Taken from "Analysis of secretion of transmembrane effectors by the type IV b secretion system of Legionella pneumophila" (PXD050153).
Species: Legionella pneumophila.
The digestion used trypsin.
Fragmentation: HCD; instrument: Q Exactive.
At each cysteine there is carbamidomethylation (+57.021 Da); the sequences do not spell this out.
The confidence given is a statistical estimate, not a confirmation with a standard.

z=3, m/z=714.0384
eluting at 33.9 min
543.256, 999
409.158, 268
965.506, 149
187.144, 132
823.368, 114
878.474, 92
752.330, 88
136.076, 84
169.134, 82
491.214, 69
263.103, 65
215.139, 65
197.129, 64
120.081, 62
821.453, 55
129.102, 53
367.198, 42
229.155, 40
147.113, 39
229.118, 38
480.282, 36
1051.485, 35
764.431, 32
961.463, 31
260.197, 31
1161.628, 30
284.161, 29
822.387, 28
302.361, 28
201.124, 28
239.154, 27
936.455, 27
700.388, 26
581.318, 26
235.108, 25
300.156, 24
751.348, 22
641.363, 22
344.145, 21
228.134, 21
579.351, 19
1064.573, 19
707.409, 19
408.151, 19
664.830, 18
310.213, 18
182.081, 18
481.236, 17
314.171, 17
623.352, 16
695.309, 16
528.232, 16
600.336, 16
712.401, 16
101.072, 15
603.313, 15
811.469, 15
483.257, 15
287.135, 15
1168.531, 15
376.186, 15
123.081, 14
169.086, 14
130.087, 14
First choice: TITANVEYSPVSGGGGAVLGYK
ID confidence: 0.99
Mods: none
Molecular formula: C95H150N24O32
Calculated monoisotopic mass: 2139.0848 Da
Share of listed intensity explained: 31%
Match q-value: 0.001
Residues the ladder does not order: T1-I2, T3-V6, E7-S9, G16-A17, G20-Y21
Peaks accounted for: 147.113 -> y(1) | 367.198 -> y(3) | 480.282 -> y(4) | 579.351 -> y(5) | 707.409 -> y(7) | 764.431 -> y(8) | 821.453 -> y(9) | 878.474 -> y(10) | 965.506 -> y(11) | 483.257 -> y(11)^2+ | 1064.573 -> y(12) | 1161.628 -> y(13) | 581.318 -> y(13)^2+ | 215.139 -> b(2) | 600.336 -> b(6) | 129.102 -> y(1)-18 | 130.087 -> y(1)-17 | 197.129 -> b(2)-18 | 961.463 -> b(9)-18 | 187.144 -> a(2) | 228.134 -> GAV internal | 284.161 -> SPV internal | 287.135 -> TAN internal | 136.076 -> Imm-Y